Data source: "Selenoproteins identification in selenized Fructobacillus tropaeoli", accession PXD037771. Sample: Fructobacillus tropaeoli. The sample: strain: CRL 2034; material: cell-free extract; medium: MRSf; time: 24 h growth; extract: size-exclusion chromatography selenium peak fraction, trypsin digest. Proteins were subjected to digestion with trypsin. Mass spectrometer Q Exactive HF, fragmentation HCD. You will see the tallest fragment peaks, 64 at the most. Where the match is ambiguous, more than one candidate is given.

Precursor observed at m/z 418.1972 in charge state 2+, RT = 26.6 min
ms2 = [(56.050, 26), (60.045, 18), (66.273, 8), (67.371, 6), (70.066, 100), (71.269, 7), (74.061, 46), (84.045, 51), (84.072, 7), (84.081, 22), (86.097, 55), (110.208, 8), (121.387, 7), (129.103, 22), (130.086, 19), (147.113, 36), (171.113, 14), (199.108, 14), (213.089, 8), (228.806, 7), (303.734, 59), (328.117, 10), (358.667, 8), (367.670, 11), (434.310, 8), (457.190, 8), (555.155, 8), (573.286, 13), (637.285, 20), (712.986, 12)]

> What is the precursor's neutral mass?
834.380 Da, where the mass equals 2 times (m/z − 1.00728).

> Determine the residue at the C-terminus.
Lysine, symbol K.

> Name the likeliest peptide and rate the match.
TPDDIM(ox)K
Confidence: very likely, 90%

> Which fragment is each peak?
70.066: imm P
86.097: imm L/I
74.061: a1
147.113: y1
84.081: imm K-NH3
129.103: y1-H2O
637.285: y5
130.086: y1-NH3
171.113: a2
199.108: b2
573.286: y5-CH4SO
367.670: y6++
213.089: internal PD
358.667: y6-H2O++

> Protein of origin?
IMP dehydrogenase/GMP reductase (GuaB) (R53137_KAKDMLNK_00531, A0ABM9MRI7), residues 239 to 245; number of other genes with the same peptide: 1.

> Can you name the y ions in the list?
y1, y5 and y6.

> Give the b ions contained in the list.
b2.

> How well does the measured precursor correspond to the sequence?
The mass error is +0.6 ppm, as the calculated m/z is 418.1969.